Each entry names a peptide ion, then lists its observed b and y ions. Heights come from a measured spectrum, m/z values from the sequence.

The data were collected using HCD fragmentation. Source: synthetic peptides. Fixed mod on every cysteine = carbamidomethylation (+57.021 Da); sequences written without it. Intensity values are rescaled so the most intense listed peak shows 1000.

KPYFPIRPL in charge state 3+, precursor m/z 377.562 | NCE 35
132.102 , 20 [y1]
226.155 , 290 [b2]
229.155 , 250 [y2]
298.200 , 180 [y5++]
385.256 , 600 [y3]
389.218 , 660 [b3]
498.340 , 800 [y4]
536.287 , 500 [b4]
595.393 , 1000 [y5]
633.340 , 10 [b5]
742.461 , 20 [y6]

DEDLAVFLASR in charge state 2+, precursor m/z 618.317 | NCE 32
175.119 , 70 [y1]
245.077 , 440 [b2]
262.151 , 100 [y2]
333.188 , 160 [y3]
360.104 , 1000 [b3]
446.272 , 200 [y4]
473.188 , 150 [b4]
544.225 , 160 [b5]
593.341 , 760 [y5]
643.293 , 40 [b6]
692.409 , 780 [y6]
763.446 , 930 [y7]
876.530 , 190 [y8]
991.557 , 280 [y9]

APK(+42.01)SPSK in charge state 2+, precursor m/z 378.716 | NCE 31
147.113 , 240 [y1]
169.097 , 40 [b2]
234.145 , 50 [y2]
331.198 , 190 [y3]
339.203 , 80 [b3]
343.198 , 1000 [y6++]
418.230 , 180 [y4]
426.235 , 70 [b4]
588.335 , 280 [y5]
685.388 , 180 [y6]

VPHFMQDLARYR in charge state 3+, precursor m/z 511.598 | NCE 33
175.119 , 40 [y1]
197.128 , 40 [b2]
334.187 , 30 [b3]
338.182 , 20 [y2]
339.706 , 310 [y5++]
461.249 , 40 [y7++]
526.769 , 290 [y8++]
600.303 , 1000 [y9++]
668.833 , 500 [y10++]
678.405 , 30 [y5]
717.359 , 130 [y11++]